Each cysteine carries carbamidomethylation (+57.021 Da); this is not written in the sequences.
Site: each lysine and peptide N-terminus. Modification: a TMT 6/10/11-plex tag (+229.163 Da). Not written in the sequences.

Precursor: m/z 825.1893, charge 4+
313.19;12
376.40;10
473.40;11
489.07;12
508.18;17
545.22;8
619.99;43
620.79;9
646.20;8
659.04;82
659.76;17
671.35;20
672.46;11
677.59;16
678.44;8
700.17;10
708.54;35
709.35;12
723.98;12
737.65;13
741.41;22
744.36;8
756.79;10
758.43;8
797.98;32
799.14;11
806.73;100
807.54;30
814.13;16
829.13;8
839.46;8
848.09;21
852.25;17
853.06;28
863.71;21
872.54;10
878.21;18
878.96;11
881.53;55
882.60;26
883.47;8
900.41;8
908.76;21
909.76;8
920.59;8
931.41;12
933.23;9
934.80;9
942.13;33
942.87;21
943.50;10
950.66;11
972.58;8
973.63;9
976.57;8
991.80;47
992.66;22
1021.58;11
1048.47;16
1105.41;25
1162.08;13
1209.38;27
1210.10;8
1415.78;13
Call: GDLENAFLNLVQCIQN[+0.9840]KPLYFADR (probable)
Molecular formula: C143[13C]8H235N35[15N]2O43S
Monoisotopic mass: 3296.7269 Da
Error: +0.4 ppm
Explained intensity: 48%
Source protein: Annexin A2 (ANXA2, P07355)
Location: 250-273
Species: Homo sapiens
Neutral mass: 3296.728 Da
Residues whose order the peaks leave open: G1-N5, A6-F7, I14-Q15, P18-L19, F21-R24
Ions assigned:
m/z 508.18: y4
m/z 671.35: y5 +Y
m/z 881.53: y7 +PL
m/z 619.99: y8^2 +K
m/z 677.59: y9^2 +N[+0.9840]
m/z 797.98: y11^2 +IQ
m/z 878.21: y12^2 +C
m/z 942.13: y13^2 +Q
m/z 991.80: y14^2 +V
m/z 1048.47: y15^2 +L
m/z 1105.41: y16^2 +N
m/z 1162.08: y17^2 +L
m/z 758.43: b5
m/z 976.57: b7 +AF
m/z 659.04: b10^2 +LNL
m/z 1415.78: b11 +V
m/z 708.54: b11^2
m/z 1209.38: b17^2
m/z 1021.58: b16-H2O^2
m/z 741.41: b5-NH3 or y10^2
m/z 672.46: y5 isotope
m/z 882.60: y7 isotope

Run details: Biological source: Homo sapiens. For digestion, trypsin was used. Which instrument and fragmentation? Orbitrap Fusion and CID. Low-resolution MS/MS; allow 0.5 m/z on fragment masses.